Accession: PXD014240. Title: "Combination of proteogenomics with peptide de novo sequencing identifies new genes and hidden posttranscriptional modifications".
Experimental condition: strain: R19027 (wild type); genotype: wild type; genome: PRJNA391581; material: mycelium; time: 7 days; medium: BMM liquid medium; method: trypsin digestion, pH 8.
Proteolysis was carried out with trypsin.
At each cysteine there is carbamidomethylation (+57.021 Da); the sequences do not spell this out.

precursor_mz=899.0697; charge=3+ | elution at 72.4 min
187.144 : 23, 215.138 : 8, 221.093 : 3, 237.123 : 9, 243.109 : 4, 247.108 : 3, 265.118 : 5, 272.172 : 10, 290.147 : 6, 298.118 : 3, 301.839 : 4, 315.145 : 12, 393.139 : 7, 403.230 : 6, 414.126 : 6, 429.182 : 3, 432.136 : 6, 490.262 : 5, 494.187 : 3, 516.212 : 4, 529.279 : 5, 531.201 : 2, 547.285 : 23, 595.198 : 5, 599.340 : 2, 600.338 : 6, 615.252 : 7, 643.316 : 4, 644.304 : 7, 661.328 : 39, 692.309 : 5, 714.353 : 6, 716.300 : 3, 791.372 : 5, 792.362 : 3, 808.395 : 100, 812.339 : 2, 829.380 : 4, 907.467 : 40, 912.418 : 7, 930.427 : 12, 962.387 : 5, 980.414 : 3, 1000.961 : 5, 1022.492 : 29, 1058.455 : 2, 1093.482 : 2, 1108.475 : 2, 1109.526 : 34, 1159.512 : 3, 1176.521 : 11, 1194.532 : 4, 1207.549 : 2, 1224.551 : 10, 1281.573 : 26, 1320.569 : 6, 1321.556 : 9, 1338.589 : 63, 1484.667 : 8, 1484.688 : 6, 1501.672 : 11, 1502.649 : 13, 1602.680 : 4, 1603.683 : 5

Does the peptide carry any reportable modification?
Negative.

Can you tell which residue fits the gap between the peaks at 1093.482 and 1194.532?
The interval measures 101.050 and matches threonine (T), residue mass 101.048.

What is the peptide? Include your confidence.
* TIWQNADTYTYGGDSDVFNGSLDR (99%)

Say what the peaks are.
187.144 (a2); 215.138 (b2); 221.093 (internal-YG); 237.123 (y4-NH3++); 243.109 (internal-QN); 247.108 (internal-TY-H2O); 265.118 (internal-TY); 290.147 (y2); 315.145 (internal-WQ); 393.139 (internal-YGGD); 403.230 (y3); 490.262 (y4); 529.279 (b4); 547.285 (y5); 643.316 (b5); 644.304 (y6-NH3); 661.328 (y6); 714.353 (b6); 791.372 (y7-NH3); 808.395 (y7); 829.380 (b7); 907.467 (y8); 912.418 (b8-H2O); 930.427 (b8); 1022.492 (y9); 1093.482 (b9); 1109.526 (y10); 1176.521 (b10-H2O); 1194.532 (b10); 1224.551 (y11); 1281.573 (y12); 1320.569 (y13-H2O); 1321.556 (y13-NH3); 1338.589 (y13); 1501.672 (y14); 1602.680 (y15); 1603.683 (y15 iso1)

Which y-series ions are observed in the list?
y2, y3, y4, y5, y6, y7, y8, y9, y10, y11, y12, y13, y14 and y15.